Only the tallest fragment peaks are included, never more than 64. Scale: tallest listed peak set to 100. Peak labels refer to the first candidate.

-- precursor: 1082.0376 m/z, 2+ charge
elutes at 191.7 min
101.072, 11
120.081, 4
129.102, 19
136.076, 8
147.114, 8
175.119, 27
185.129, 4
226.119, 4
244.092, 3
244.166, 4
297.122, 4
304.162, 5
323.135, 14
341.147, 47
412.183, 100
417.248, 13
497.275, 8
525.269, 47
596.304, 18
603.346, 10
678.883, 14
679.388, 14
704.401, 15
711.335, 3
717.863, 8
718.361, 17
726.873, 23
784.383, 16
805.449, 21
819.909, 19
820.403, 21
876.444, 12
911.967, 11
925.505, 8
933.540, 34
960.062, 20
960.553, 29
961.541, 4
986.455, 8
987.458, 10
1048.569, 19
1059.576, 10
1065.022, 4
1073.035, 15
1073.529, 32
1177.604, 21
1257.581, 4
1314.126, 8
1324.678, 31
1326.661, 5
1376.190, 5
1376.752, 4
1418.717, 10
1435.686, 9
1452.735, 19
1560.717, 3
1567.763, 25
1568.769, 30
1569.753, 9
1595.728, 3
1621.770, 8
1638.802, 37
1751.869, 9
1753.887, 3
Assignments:
* 175.119 = y1 +R
* 304.162 = y2 +E
* 417.248 = y3 +L
* 603.346 = y5 +SV
* 704.401 = y6 +T
* 805.449 = y7 +T
* 933.540 = y8 +K
* 1048.569 = y9 +D
* 1177.604 = y10 +E
* 1324.678 = y11 +F
* 1452.735 = y12 +Q
* 726.873 = y12²⁺
* 1567.763 = y13 +D
* 784.383 = y13²⁺
* 1638.802 = y14 +A
* 819.909 = y14²⁺
* 1751.869 = y15 +L
* 876.444 = y15²⁺
* 911.967 = y16²⁺ +A
* 341.147 = b3 +[Gln->pyro-Glu]-QTQ
* 412.183 = b4 +A
* 525.269 = b5 +L
* 596.304 = b6 +A
* 711.335 = b7 +D
* 986.455 = b9 +QF
* 1560.717 = b14
* 1435.686 = y12-NH3
* 717.863 = y12-H2O²⁺
* 718.361 = y12-NH3²⁺
* 1621.770 = y14-NH3
* 323.135 = b3-H2O
* 497.275 = a5
* 1073.035 = parent-H2O²⁺
* 1073.529 = parent-NH3²⁺
* 185.129 = AL internal
* 244.092 = DQ internal
* 101.072 = Imm-Q
* 120.081 = Imm-F
* 1568.769 = y13 iso1
Peptide candidates:
* [Gln->pyro-Glu]-QTQALADQFEDKTTSVLER	0.99
Formula: C92H147N25O35 | Precursor error: +5.3 ppm | Bond coverage: 15 of 18 | Source protein: Tetratricopeptide repeat protein 27 (TTC27, Q6P3X3) | Order not fixed by the main ion series: Q1-Q3, S15-V16

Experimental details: Source species: Homo sapiens. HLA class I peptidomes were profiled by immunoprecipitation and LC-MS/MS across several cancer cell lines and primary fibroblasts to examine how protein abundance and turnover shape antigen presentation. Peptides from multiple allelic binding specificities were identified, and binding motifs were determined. Recorded for this sample: strain: HCC1937; material: cells; extract: HLA class I bound peptides (immunoprecipitation); method: Q Exactive. Spectra were acquired by HCD fragmentation.